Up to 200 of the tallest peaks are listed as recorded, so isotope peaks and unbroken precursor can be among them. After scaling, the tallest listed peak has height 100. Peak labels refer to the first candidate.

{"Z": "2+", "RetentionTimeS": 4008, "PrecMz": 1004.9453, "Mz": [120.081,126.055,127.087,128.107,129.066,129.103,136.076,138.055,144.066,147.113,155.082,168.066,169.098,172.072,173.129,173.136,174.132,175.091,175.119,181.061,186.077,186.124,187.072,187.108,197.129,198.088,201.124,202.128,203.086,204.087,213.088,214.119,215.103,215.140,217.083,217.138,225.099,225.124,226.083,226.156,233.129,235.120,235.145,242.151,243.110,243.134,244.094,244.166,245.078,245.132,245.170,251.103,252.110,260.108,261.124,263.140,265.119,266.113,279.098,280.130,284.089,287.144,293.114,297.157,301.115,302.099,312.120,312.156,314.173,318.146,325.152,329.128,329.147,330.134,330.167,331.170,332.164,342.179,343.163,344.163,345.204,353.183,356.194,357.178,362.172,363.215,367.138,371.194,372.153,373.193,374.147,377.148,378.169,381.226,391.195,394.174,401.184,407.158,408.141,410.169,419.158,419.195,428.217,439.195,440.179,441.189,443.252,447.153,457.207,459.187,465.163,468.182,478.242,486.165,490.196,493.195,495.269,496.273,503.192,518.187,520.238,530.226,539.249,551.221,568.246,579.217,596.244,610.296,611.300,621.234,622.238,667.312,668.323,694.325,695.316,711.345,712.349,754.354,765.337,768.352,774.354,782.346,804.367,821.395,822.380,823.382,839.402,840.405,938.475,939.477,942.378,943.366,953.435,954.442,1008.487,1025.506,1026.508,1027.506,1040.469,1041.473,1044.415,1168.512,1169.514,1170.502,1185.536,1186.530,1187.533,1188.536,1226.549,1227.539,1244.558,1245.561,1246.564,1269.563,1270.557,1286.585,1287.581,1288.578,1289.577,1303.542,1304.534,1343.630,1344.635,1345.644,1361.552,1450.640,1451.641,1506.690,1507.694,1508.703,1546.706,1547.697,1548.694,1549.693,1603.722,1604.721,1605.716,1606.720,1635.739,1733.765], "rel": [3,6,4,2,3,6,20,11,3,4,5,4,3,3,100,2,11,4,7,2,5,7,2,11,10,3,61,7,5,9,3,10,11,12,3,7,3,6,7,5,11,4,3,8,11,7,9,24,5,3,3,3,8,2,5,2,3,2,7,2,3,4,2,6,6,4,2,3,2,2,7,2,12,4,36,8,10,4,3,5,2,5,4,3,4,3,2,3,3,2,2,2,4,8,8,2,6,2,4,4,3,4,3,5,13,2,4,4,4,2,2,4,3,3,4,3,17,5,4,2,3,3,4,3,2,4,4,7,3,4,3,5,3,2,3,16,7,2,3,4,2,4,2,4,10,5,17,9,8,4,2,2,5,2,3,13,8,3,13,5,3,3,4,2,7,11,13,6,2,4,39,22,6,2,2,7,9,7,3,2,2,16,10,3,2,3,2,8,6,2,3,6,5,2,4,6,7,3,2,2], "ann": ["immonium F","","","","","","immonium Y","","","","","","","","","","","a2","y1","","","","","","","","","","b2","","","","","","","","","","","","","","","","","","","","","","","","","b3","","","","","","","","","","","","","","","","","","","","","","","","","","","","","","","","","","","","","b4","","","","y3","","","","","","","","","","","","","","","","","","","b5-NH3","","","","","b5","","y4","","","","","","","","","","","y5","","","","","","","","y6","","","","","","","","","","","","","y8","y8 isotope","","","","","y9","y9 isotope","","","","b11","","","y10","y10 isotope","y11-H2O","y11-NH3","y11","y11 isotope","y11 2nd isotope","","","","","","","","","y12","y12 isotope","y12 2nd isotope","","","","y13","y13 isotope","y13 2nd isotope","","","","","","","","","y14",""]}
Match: MAGNEYVGFSNATFQ(deam)SER (prob. 98%)
PTMs: deamidation on Q15 | Calculated mass: 2007.8633 Da | Mass error: +6.4 ppm | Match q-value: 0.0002 | Precursor neutral mass: 2007.876 Da

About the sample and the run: Conditions of this sample: organism: Mus musculus; material: brain; treatment: sialidase. Protease for the digest: trypsin. Spectra were recorded on Orbitrap Fusion Lumos using HCD fragmentation.